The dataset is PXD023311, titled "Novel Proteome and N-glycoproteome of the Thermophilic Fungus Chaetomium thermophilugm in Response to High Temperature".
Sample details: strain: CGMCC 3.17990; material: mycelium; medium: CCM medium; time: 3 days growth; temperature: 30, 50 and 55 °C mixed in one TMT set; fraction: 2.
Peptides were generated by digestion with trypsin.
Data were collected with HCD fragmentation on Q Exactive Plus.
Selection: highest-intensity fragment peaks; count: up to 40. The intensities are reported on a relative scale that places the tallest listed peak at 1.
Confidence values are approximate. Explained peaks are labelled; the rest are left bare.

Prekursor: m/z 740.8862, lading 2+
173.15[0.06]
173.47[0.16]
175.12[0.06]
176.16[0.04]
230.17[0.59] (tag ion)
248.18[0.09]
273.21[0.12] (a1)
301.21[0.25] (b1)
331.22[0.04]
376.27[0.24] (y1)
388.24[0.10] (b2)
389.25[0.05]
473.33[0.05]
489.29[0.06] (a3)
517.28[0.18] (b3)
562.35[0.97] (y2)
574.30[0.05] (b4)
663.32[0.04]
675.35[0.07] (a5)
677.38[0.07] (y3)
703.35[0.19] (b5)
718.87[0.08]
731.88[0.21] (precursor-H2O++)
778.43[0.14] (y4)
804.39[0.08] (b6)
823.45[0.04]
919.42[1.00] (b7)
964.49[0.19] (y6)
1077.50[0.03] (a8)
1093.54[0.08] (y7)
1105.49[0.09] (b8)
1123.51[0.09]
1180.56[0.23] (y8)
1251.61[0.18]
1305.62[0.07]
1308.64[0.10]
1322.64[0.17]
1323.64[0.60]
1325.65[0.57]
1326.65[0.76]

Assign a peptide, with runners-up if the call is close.
[TMT6plex]-ASEGETDWK[TMT6plex], near certain

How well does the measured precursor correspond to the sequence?
By calculation the m/z is 740.8878, which means an error of -2.2 ppm.